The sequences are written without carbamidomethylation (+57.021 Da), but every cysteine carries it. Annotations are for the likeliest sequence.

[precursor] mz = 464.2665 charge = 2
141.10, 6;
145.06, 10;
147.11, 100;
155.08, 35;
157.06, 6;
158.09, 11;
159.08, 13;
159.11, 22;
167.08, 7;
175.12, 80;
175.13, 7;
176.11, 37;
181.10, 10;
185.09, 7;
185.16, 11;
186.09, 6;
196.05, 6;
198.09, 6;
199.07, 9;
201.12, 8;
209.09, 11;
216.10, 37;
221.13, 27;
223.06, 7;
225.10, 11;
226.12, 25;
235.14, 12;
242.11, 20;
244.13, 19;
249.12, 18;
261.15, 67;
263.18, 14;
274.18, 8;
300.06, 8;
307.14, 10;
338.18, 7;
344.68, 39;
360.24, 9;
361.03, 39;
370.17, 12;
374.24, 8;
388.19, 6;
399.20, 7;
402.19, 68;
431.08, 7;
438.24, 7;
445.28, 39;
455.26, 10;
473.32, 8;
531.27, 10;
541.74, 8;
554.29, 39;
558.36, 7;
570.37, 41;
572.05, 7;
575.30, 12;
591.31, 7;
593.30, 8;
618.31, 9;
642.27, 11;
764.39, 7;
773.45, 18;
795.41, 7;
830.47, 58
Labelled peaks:
147.11,y1 +K
261.15,y2 +N
374.24,y3 +I
445.28,y4 +A
558.36,y5 +L
773.45,y7 +SQ
830.47,y8 +G
155.08,b2 +PG
242.11,b3 +S
370.17,b4 +Q
554.29,b6 +LA
244.13,y2-NH3
764.39,b8-NH3
455.26,precursor-H2O²⁺
Proposed peptide: PGSQLAINK
ID confidence: confident, 99%
Chemical formula: C40H70N12O13
Theoretical neutral mass: 926.5185 Da
Intensity explained: 36%
From protein: Nuclear pore complex protein 5 (npp-5, Q19131)
Taxon: Caenorhabditis elegans

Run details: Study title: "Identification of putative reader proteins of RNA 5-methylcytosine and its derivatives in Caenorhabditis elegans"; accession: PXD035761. The sample analysed here came from Caenorhabditis elegans. Experimental condition: material: whole worm lysate, RNA bait pulldown; time: gravid adult; medium: NGM plates with E. coli HB101. Protein digestion was performed with trypsin. Instrument: Q Exactive. The peak lists were processed by MaxQuant, which moves fragments of known charge to their 1+ m/z.